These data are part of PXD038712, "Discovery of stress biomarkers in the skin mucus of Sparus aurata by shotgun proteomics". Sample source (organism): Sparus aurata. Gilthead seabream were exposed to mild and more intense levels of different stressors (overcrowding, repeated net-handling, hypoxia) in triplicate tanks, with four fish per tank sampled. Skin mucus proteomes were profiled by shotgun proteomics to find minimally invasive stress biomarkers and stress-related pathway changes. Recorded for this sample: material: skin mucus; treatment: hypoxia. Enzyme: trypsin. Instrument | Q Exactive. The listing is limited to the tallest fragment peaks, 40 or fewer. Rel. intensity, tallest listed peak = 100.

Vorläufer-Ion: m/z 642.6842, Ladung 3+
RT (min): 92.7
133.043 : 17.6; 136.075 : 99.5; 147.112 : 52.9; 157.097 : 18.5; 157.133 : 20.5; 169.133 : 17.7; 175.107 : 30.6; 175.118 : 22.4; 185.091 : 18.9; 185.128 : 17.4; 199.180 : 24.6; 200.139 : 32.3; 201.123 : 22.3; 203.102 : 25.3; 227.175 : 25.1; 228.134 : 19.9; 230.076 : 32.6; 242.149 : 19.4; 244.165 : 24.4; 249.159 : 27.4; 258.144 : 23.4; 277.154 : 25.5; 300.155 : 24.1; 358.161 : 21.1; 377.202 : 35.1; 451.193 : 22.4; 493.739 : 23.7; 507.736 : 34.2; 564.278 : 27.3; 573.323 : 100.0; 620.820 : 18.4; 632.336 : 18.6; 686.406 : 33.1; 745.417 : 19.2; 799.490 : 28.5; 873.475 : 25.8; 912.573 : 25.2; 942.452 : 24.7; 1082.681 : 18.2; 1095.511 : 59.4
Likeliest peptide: C(+57.02)KTESHTGLLLLPVTEK (firm)
Modified residues: carbamidomethylation on C1
Mass error: +0.8 ppm
Share of listed intensity explained: 37%
Measured neutral mass: 1925.031 Da
Order taken from the database: C1-T7, P13-V14, T15-E16
Peak labels:
133.043 : 17.6 <a(1)>; 136.075 : 99.5 <unassigned>; 147.112 : 52.9 <y(1)>; 157.097 : 18.5 <unassigned>; 157.133 : 20.5 <unassigned>; 169.133 : 17.7 <unassigned>; 175.107 : 30.6 <unassigned>; 175.118 : 22.4 <unassigned>; 185.091 : 18.9 <unassigned>; 185.128 : 17.4 <unassigned>; 199.180 : 24.6 <unassigned>; 200.139 : 32.3 <unassigned>; 201.123 : 22.3 <unassigned>; 203.102 : 25.3 <unassigned>; 227.175 : 25.1 <unassigned>; 228.134 : 19.9 <unassigned>; 230.076 : 32.6 <unassigned>; 242.149 : 19.4 <unassigned>; 244.165 : 24.4 <unassigned>; 249.159 : 27.4 <unassigned>; 258.144 : 23.4 <y(2)-H2O>; 277.154 : 25.5 <unassigned>; 300.155 : 24.1 <unassigned>; 358.161 : 21.1 <unassigned>; 377.202 : 35.1 <y(3)>; 451.193 : 22.4 <b(8)++>; 493.739 : 23.7 <unassigned>; 507.736 : 34.2 <b(9)++>; 564.278 : 27.3 <b(10)++>; 573.323 : 100.0 <y(5)>; 620.820 : 18.4 <b(11)++>; 632.336 : 18.6 <unassigned>; 686.406 : 33.1 <y(6)>; 745.417 : 19.2 <unassigned>; 799.490 : 28.5 <y(7)>; 873.475 : 25.8 <unassigned>; 912.573 : 25.2 <y(8)>; 942.452 : 24.7 <unassigned>; 1082.681 : 18.2 <y(10)>; 1095.511 : 59.4 <unassigned>